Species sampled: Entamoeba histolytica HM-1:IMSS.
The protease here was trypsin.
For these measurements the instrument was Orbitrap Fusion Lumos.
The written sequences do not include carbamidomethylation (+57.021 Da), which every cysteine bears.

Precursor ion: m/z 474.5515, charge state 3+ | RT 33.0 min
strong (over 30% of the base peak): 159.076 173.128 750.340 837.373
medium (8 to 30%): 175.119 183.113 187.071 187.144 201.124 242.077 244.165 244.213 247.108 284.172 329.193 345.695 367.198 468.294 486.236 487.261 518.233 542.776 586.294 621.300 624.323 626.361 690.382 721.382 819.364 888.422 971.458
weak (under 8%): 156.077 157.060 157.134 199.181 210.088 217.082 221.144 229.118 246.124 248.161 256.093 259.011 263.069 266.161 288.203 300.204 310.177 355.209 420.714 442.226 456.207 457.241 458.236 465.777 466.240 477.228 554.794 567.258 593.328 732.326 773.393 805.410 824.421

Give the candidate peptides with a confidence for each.
DASLM(ox)DM(ox)GTLAHK
Chance of being right: 99%

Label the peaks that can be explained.
284.172: y2 +HK | 355.209: y3 +A | 468.294: y4 +L | 626.361: y6 +GT | 773.393: y7 +M(ox) | 888.422: y8 +D | 518.233: y9^2 +M(ox) | 187.071: b2 +DA | 266.161: y2-H2O | 824.421: y8-CH4SO | 971.458: y9-CH4SO | 486.236: y9-CH4SO^2 | 256.093: b3-H2O | 159.076: a2